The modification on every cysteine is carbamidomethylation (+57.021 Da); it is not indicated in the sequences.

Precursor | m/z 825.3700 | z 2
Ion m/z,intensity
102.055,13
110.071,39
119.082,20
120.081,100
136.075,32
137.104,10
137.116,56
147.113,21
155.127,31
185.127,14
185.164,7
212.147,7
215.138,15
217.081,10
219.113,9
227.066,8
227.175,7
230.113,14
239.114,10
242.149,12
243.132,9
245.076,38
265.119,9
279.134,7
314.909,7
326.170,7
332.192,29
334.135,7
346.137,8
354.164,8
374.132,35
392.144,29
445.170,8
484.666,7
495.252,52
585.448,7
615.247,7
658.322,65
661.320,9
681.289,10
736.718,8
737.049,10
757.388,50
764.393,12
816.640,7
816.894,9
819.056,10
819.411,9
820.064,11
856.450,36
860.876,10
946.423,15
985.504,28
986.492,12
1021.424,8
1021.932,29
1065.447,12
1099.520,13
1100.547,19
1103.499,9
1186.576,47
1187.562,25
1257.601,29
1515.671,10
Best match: EDFASNEVVYYNAK selected as M+1
Match confidence: low
Runners-up: EDFASN(deam)EVVYYNAK - very low
Either deamidation, or the instrument picked a heavier isotope.
Protein: Voltage-dependent calcium channel subunit alpha-2/delta-1 (CACNA2D1, P54289)
Residues: 115-128
Neutral mass: 1648.725 Da (M+1 peak)
Fragment annotation under the best match:
147.113: y(1)
332.192: y(3)
495.252: y(4)
658.322: y(5)
757.388: y(6)
856.450: y(7)
985.504: y(8)
1099.520: y(9)
1186.576: y(10)
1257.601: y(11)
245.076: b(2)
392.144: b(3)
227.066: b(2)-H2O
374.132: b(3)-H2O
445.170: b(4)-H2O
102.055: a(1)
217.081: a(2)
219.113: int. FA
120.081: Imm-F
136.075: Imm-Y

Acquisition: The sample was prepared from Homo sapiens. The enzyme used for digestion was trypsin. Fragmentation | HCD.